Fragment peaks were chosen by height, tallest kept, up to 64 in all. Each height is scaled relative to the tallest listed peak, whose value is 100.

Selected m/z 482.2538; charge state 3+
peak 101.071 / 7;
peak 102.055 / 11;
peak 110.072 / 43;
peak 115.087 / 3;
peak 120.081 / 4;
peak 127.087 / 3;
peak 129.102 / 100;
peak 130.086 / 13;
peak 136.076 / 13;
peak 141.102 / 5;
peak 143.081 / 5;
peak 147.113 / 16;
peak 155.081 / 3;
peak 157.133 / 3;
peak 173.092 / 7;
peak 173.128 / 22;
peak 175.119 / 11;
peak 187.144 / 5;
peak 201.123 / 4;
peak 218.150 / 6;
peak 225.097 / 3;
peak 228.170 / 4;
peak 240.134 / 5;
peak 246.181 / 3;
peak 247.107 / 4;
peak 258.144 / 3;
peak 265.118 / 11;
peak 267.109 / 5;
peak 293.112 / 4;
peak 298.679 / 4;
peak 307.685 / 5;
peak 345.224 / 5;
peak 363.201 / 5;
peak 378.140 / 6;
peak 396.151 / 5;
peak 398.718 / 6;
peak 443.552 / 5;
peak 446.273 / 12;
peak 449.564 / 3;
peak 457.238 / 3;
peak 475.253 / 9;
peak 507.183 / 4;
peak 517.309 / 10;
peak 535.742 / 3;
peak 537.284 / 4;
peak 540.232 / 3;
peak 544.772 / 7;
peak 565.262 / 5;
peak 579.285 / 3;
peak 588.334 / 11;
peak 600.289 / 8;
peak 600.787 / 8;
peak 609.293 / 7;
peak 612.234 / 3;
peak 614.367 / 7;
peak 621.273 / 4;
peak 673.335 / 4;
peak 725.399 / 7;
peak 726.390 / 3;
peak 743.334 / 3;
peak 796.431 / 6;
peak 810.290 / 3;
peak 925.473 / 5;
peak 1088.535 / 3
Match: VKEYEAHIEQAK (99%)
Precursor error: +2.6 ppm
Cleavages seen: 10 of 11
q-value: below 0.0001
Source protein: ATPase family AAA domain-containing protein 3A homolog (bor, Q9VEX6)
Precursor neutral mass: 1443.740 Da
Residues whose order the peaks leave open: E9-Q10
Peak annotations:
147.11,y1
218.15,y2
475.25,y4
588.33,y5
725.40,y6
363.20,y6 2+
796.43,y7
398.72,y7 2+
925.47,y8
1088.54,y9
544.77,y9 2+
609.29,y10 2+
673.34,y11 2+
228.17,b2
129.10,y1-H2O
130.09,y1-NH3
201.12,y2-NH3
457.24,y4-H2O
600.29,y10-H2O 2+
101.07,immonium Q
102.06,immonium E
110.07,immonium H
136.08,immonium Y
600.79,y10-H2O 2+ 13C

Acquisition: Origin (species): Drosophila melanogaster. Protein digestion was performed with trypsin. Tandem mass spectra were obtained on Q Exactive by means of HCD fragmentation.